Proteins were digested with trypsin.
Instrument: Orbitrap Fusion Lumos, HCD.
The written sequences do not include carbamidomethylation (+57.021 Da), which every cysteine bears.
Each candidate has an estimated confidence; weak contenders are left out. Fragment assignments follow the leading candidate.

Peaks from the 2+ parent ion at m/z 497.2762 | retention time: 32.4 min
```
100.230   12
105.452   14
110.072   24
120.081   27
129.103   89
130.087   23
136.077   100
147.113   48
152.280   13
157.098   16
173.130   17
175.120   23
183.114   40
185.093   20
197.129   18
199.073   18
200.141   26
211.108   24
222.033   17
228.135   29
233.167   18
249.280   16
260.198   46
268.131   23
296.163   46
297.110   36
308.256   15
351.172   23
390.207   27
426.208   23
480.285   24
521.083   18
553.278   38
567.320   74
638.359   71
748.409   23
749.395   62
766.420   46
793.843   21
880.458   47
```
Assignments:
147.113  y1 +K
260.198  y2 +I
480.285  y4 +GY
567.320  y5 +S
638.359  y6 +A
766.420  y7 +Q
880.458  y8 +N
228.135  b2 +LN
129.103  y1-H2O
130.087  y1-NH3
748.409  y7-H2O
749.395  y7-NH3
211.108  b2-NH3
553.278  b6-H2O
200.141  a2
136.077  imm(Y)
Sequence: LNQASGYIK
Confidence: 0.99
Alternatives: none close
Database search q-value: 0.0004; Observed mass: 992.538 Da; Order not shown by the fragments: G6-Y7